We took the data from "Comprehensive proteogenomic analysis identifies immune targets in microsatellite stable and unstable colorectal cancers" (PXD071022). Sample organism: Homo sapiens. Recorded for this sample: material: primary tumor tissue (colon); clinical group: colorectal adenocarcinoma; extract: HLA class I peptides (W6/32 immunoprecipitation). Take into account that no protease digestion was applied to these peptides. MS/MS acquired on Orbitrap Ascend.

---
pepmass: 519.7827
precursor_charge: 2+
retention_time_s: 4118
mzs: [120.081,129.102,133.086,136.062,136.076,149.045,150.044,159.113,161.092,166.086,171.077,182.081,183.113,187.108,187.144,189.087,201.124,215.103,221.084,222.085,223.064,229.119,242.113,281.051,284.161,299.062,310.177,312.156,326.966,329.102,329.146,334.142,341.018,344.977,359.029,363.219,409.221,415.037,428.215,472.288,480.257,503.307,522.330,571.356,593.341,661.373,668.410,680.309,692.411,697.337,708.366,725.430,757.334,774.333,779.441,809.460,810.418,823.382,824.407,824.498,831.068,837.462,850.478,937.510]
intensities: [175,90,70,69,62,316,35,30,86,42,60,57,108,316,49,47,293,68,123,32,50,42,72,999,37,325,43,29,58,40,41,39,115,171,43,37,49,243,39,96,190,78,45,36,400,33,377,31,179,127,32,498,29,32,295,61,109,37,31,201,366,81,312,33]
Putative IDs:
- TSASVLASRF (confidence 99%)
Elemental formula: C45H75N13O15 | Calculated mass: 1037.5506 Da | Intensity explained: 24% | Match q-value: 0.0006 | Source protein: Protein disulfide-isomerase A4 (PDIA4, P13667) | Residues: 123-132 | Residues the ladder does not order: S8-R9
Interpreted peaks: 120.081 (imm(F)) | 161.092 (a2) | 166.086 (y1) | 171.077 (b2-H2O) | 189.087 (b2) | 242.113 (b3-H2O) | 329.146 (b4-H2O) | 409.221 (y3) | 428.215 (b5-H2O) | 480.257 (y4) | 593.341 (y5) | 692.411 (y6) | 779.441 (y7) | 850.478 (y8) | 937.510 (y9)
Probable second peptide in the scan: DVVGPVSLPR/2 at m/z 519.80, with 215.103 (b2) | 472.288 (y4) | 571.356 (y5) | 668.410 (y6) | 725.430 (y7) | 824.498 (y8)